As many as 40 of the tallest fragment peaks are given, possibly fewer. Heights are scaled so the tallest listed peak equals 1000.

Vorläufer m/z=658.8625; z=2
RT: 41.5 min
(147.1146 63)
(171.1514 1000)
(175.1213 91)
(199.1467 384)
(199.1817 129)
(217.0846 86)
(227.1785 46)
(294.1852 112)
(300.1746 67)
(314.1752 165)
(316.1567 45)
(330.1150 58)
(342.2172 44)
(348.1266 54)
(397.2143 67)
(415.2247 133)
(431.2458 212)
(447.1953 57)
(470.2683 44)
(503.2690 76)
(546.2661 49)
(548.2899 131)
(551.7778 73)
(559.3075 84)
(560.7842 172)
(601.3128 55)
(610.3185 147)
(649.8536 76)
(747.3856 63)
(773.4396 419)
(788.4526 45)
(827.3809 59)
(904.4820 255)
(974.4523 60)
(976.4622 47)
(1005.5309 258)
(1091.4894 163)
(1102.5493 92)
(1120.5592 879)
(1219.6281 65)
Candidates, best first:
  EAATGVHYLLSR (toss-up)
Fragment annotation:
ion	m/z
y1	175.12
parent-H2O^2	649.85
y6	788.45

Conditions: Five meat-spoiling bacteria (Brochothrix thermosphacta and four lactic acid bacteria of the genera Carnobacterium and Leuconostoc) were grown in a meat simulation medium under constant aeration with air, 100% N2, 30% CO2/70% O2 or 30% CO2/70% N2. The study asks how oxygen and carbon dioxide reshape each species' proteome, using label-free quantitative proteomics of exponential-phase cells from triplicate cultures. The sample: material: bacterial cells; medium: meat simulation medium; time: exponential growth phase. Cleavage enzyme: trypsin. Setup: Q Exactive HF-X, HCD.